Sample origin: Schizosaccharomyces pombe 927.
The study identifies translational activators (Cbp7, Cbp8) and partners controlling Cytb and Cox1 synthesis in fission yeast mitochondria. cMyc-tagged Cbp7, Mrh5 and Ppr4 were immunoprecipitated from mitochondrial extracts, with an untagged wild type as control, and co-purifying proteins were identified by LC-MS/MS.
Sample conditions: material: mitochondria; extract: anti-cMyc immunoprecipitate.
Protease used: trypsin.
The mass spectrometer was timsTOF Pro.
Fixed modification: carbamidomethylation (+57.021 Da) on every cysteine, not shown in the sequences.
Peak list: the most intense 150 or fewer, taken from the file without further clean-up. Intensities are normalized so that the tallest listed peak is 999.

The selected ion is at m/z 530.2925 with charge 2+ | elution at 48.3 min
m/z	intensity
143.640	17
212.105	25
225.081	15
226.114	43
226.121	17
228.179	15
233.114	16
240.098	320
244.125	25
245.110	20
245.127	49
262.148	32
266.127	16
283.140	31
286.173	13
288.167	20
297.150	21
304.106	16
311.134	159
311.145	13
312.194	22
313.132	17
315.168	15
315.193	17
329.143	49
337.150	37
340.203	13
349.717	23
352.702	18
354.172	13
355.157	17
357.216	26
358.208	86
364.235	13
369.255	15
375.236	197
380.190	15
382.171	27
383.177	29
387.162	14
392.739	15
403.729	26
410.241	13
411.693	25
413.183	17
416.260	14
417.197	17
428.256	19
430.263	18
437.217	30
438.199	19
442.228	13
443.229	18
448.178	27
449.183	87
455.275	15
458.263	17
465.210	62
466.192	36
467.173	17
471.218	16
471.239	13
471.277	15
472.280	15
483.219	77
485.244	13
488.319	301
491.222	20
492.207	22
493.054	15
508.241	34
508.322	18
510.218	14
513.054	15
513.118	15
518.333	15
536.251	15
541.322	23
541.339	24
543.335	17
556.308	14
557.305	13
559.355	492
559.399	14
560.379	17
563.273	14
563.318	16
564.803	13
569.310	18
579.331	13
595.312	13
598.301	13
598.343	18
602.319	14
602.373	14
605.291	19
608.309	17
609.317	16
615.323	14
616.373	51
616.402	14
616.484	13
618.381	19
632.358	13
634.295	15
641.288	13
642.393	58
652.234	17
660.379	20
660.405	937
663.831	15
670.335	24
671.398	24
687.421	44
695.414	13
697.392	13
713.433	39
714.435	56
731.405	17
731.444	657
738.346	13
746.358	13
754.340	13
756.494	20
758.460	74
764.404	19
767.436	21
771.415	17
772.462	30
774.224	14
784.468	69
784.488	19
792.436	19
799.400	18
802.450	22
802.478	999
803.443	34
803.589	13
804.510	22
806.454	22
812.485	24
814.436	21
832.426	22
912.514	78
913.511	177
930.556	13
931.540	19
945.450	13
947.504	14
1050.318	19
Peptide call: EQAATAILSR - high
PTMs: none | Formula: C44H78N14O16 | Precursor error: -1.5 ppm | Explained intensity: 64% | Source protein: Homoaconitase, mitochondrial (lys2, Q9UT74) | Species: Schizosaccharomyces pombe | Precursor neutral mass: 1058.570 Da
Interpreted peaks: b2-H2O 240.098; y2-NH3 245.127; y2 262.148; b3-H2O 311.134; internal AATA 315.168; b3 329.143; y7-H2O++ 357.216; y3-NH3 358.208; y3 375.236; b4-H2O 382.171; y8-H2O++ 392.739; b5-H2O 483.219; y4 488.319; y5-H2O 541.339; y5 559.355; y6-H2O 642.393; y6 660.405; y7-H2O 713.433; y7 731.444; y8-H2O 784.468; y8 802.478; y9-NH3 913.511